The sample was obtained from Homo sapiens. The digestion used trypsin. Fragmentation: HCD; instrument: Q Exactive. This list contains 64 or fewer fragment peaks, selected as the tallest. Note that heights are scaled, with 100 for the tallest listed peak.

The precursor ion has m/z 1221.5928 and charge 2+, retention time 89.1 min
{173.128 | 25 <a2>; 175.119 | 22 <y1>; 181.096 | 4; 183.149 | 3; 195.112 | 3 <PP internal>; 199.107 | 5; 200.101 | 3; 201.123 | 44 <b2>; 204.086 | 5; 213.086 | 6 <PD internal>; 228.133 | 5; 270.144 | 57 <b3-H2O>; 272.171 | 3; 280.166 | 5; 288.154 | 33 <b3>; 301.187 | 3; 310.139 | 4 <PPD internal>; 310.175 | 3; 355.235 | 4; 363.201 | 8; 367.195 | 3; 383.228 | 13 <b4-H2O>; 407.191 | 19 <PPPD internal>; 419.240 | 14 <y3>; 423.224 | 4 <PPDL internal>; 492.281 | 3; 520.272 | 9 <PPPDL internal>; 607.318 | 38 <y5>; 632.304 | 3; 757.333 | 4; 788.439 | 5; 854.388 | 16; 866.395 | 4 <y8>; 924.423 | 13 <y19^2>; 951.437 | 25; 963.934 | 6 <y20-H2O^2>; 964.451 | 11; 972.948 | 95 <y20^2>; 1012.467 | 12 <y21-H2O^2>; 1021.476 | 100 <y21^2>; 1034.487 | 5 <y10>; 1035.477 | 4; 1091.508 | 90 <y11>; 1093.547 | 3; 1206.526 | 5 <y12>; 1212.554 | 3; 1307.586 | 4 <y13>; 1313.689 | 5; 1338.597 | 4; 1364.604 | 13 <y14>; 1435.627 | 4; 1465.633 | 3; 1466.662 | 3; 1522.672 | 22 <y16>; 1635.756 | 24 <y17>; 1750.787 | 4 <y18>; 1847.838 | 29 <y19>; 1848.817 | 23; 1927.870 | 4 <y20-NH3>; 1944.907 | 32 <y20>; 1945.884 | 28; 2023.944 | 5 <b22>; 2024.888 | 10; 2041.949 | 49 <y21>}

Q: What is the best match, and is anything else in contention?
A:
1) TVSLPPPDLGTGTDGPAGSDTSPFR - secure

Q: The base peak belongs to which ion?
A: The ion at m/z 1021.476 is y21^2, corresponding to the last 21 residues (PPPDLGTGTDGPAGSDTSPFR), charge 2+.